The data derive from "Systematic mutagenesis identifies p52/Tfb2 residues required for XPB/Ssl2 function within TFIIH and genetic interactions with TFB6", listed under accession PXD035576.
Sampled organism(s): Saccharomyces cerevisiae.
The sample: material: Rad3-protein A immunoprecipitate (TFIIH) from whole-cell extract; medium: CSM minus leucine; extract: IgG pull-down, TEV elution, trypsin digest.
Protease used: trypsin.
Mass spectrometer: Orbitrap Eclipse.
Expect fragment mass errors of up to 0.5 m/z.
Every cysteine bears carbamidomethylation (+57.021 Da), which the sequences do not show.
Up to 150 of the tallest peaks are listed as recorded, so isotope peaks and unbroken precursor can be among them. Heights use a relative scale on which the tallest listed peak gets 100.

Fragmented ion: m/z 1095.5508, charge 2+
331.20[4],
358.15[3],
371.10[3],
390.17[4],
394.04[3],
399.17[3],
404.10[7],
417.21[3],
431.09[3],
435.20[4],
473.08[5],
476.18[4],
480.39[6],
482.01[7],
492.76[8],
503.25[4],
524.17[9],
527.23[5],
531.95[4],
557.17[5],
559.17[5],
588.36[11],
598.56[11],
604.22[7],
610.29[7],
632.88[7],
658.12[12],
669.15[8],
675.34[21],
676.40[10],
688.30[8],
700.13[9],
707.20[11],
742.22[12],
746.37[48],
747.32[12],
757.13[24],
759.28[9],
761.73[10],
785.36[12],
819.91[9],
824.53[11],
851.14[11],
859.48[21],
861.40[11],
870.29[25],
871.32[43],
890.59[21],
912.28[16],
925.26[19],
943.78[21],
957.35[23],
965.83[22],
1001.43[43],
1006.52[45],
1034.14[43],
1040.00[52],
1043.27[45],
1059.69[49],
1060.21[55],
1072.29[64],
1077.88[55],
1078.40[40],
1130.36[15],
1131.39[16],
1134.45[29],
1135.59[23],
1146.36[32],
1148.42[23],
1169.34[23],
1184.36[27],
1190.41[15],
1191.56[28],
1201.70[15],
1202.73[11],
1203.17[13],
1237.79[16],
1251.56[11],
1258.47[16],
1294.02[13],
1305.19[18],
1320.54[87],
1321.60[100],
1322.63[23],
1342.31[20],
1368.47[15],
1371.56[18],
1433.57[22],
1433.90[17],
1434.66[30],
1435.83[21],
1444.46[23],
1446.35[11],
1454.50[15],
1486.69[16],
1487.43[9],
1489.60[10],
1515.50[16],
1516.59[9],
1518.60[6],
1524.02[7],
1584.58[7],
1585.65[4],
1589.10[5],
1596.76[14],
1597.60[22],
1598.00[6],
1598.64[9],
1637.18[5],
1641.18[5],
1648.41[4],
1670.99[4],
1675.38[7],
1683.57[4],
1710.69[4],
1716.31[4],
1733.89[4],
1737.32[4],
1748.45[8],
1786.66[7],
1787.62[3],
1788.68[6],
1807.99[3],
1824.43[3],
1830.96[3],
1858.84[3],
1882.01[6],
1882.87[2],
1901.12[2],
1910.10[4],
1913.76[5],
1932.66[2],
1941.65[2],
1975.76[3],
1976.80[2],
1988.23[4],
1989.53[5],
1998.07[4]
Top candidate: FMDEAYIWQFLASLALSGK
Confidence: very high, 99%
Chemical formula: C104H152N22O28S
Theoretical neutral mass: 2189.0867 Da
Share of listed intensity explained: 23%
Residues the ladder does not order: F1-D3, E4-A5, L14-A15, L16-K19
What each peak is: 1320.54 y12; 746.37 y8; 1006.52 y10; 1134.45 y11; 1184.36 b9; 870.29 b7; 757.13 b6; 1444.46 b11; 1135.59 y11 isotope; 1433.57 y13; 675.34 y7; 859.48 y9; 1515.50 b12; 1596.76 y14; 747.32 y8 isotope; 588.36 y6; 676.40 y7 isotope; 1516.59 b12 isotope; 1786.66 b15; 1584.58 b13-H2O; 404.10 y4; 394.04 b3; 1787.62 b15 isotope